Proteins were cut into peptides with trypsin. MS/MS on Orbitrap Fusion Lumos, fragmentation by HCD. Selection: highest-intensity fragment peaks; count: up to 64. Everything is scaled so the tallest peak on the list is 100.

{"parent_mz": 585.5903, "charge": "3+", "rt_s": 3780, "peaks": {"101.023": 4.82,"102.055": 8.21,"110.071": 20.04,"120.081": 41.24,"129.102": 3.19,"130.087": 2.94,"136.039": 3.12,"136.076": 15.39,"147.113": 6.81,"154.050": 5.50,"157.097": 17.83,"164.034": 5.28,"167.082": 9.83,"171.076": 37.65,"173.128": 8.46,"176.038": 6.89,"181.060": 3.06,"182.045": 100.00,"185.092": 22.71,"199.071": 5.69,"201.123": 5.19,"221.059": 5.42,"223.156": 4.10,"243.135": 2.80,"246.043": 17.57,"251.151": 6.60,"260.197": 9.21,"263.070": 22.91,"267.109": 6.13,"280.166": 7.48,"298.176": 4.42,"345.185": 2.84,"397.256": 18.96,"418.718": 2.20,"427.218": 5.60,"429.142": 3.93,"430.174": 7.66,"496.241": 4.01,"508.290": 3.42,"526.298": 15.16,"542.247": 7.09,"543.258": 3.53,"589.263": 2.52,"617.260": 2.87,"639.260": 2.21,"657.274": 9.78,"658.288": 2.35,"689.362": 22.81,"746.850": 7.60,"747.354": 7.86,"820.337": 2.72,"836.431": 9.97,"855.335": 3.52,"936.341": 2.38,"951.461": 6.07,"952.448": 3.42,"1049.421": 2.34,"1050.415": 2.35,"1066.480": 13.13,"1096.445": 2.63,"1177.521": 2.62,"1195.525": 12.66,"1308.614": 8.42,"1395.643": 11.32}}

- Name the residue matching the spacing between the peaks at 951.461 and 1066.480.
  Difference 115.019, in line with aspartate (D) (residue mass 115.027).

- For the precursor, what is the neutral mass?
  The m/z less the proton mass (1.00728), all multiplied by 3, is 1753.749 Da.

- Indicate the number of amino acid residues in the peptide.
  A total of 14 residues.

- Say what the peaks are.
  y1+	147.11
y2+	260.20
y3+	397.26
y4+	526.30
y5+	689.36
y5++	345.19
y6+	836.43
y6++	418.72
y7+	951.46
y8+	1066.48
y9+	1195.53
y10+	1308.61
y11+	1395.64
y12++	746.85
b2+	263.07
y1-H2O+	129.10
y1-NH3+	130.09
y4-H2O+	508.29
y9-H2O+	1177.52
y9-H2O++	589.26
b2-CH4SO+	199.07
b4-H2O+	429.14
b5-CH4SO+	496.24
b8-CH4SO+	855.34
internal PS-CO	157.10
internal PS-H2O	167.08
internal SL-CO	173.13
internal PS	185.09
internal SL	201.12
internal HL-CO	223.16
internal LE	243.14
internal HL	251.15
internal EH	267.11
internal PSL-H2O	280.17
internal PSL	298.18
internal PSLE	427.22
internal YEH	430.17
internal PSLED	542.25
internal YEHL	543.26
internal PSLEDN[Deamidated]	657.27
E immonium	102.06
H immonium	110.07
F immonium	120.08
Y immonium	136.08
y12++ 13C	747.35

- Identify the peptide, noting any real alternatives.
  {"DM[Oxidation]PSLEDN[Deamidated]FYEHLK": "very strong, 99%"}

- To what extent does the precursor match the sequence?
  Referenced to the computed m/z of 585.5908, the error is -0.8 ppm.

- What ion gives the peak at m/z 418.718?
  The peak at m/z 418.718 is y6++: the last 6 residues (FYEHLK), charge 2+.

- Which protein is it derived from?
  Merozoite surface protein MSA180 (PF3D7_1014100, Q8IJQ4), residues 726 to 739.